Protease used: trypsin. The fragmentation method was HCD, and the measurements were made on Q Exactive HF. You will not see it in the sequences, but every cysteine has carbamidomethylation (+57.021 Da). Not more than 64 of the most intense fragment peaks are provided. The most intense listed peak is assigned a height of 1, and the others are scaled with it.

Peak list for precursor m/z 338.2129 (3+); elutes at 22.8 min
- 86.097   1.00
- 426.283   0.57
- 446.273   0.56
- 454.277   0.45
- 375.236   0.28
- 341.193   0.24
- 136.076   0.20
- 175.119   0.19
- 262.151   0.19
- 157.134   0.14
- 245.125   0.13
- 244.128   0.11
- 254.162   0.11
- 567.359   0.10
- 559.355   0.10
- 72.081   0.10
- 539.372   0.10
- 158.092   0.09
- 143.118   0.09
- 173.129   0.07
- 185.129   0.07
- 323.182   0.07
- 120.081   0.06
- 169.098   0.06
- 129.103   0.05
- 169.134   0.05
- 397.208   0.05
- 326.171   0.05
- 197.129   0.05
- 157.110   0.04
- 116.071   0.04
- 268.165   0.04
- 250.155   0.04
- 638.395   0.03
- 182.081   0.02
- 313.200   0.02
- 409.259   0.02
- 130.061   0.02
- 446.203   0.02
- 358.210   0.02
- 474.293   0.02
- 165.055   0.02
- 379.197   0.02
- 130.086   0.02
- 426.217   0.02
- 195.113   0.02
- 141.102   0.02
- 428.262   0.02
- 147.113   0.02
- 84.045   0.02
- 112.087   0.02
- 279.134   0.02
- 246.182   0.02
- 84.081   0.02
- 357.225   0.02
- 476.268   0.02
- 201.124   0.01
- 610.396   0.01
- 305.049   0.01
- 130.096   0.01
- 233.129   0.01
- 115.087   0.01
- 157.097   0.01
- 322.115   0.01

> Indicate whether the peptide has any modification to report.
No reportable modification.

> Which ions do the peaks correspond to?
175.119 y1+
262.151 y2+
375.236 y3+
446.273 y4+
559.355 y5+
254.162 b2+
341.193 b3+
454.277 b4+
567.359 b5+
638.395 b6+
157.110 y1-H2O+
158.092 y1-NH3+
245.125 y2-NH3+
357.225 y3-H2O+
358.210 y3-NH3+
428.262 y4-H2O+
323.182 b3-H2O+
313.200 a3+
426.283 a4+
157.134 LA-CO internal
173.129 SI-CO internal
185.129 LA internal
201.124 SI internal
86.097 L/I immonium
112.087 R-NH3 immonium

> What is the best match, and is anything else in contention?
RPSILALSR, 0.99

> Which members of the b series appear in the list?
b2, b3, b4, b5 and b6.

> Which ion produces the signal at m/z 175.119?
m/z 175.119 is assigned as y1+, that is, the last residue (R), charge 1+.

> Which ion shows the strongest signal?
At m/z 86.097: L/I immonium, corresponding to the immonium ion of leucine or isoleucine.

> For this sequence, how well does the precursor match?
Theoretical m/z 338.2136; mass error -2.0 ppm.